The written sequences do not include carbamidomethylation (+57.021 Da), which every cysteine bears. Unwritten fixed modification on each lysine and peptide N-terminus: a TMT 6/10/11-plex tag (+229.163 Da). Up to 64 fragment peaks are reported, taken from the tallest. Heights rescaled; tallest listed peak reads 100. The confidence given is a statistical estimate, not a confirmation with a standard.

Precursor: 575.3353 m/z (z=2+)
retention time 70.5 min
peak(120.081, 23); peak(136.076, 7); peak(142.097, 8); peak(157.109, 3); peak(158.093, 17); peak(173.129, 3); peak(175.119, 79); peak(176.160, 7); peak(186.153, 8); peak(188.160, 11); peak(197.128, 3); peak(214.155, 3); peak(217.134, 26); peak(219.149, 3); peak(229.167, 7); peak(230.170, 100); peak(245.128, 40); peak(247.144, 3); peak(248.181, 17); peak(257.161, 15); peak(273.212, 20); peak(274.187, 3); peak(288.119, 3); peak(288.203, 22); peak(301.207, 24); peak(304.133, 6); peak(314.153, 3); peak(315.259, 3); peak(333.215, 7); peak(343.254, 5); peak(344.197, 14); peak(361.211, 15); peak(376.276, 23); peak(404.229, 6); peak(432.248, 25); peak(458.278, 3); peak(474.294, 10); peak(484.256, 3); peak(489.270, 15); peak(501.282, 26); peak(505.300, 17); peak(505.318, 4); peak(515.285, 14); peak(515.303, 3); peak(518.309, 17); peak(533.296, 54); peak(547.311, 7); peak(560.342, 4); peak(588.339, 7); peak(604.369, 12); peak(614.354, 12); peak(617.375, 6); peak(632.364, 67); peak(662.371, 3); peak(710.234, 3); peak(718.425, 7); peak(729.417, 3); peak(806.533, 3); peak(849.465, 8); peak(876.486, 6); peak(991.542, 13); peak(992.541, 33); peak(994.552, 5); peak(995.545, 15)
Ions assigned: y1 (175.12); y2 (274.19); y4 (518.31); y5 (617.38); y6 (718.43); y7 (849.47); b1 (301.21); b2 (432.25); b3 (533.30); b4 (632.36); b5 (729.42); b6 (876.49); y1-H2O (157.11); y1-NH3 (158.09); y2-NH3 (257.16); y3-NH3 (404.23); y4-NH3 (501.28); b3-H2O (515.29); b4-H2O (614.35); a1 (273.21); a3 (505.30); a4 (604.37); internal VP (197.13); internal PF-CO (217.13); internal FV-CO (219.15); internal PF (245.13); internal FV (247.14); internal VPF (344.20); F immonium (120.08); tag ion (230.17)
Top candidate: AMTVPFVR (confidence 0.99)
Mods: only the fixed ones
Chemical formula: C50[13C]4H89N12[15N]O12S
Monoisotopic mass: 1148.6579 Da
Bonds covered: 7 of 7
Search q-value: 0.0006
Species: Mus musculus
Residues whose order the peaks leave open: none

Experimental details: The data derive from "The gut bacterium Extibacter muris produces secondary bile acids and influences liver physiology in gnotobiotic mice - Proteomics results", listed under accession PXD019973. The sample was taken from Mus musculus. Sample details: material: liver. Digestion enzyme: trypsin. The instrument used was Q Exactive HF.